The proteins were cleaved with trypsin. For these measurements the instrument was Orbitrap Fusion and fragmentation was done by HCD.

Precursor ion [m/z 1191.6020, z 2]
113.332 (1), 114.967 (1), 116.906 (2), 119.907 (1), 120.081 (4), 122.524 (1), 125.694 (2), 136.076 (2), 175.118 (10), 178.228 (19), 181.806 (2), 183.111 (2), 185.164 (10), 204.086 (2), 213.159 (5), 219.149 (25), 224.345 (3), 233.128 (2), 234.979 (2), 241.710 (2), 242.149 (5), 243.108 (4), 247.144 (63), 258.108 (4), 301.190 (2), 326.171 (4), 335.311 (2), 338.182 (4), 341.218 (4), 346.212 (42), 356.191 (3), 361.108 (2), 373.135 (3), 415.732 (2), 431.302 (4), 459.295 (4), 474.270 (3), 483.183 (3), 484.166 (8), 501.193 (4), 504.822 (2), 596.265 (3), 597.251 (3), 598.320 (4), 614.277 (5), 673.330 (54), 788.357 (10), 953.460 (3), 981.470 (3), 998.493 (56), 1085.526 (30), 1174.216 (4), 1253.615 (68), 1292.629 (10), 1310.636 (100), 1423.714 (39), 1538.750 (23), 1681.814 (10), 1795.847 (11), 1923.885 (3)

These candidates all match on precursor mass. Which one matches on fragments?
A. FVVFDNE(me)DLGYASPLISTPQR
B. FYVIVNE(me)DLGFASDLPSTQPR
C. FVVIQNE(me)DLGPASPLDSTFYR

C; FVVIQNE(me)DLGPASPLDSTFYR. b and y ions matched to peaks: 4 for A, 1 for B and 15 for C.

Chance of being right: 90%
Fragment ions: {"y1": 175.118, "y2": 338.182, "y5": 673.330, "y6": 788.357, "y8": 998.493, "y9": 1085.526, "y11": 1253.615, "y12": 1310.636, "y13": 1423.714, "y14": 1538.750, "y15": 1681.814, "y16": 1795.847, "b2": 247.144, "b3": 346.212, "b4": 459.295, "y8-17": 981.470, "y12-18": 1292.629, "y17-18^2": 953.460, "a2": 219.149, "a4": 431.302, "internal VI-28": 185.164, "internal VI": 213.159, "internal IQ": 242.149, "internal QN": 243.108, "internal NE(me)": 258.108, "internal PLD": 326.171, "internal VIQ": 341.218, "internal IQN": 356.191, "internal NE(me)D": 373.135, "internal QNE(me)D": 501.193, "Imm-F": 120.081, "Imm-Y": 136.076}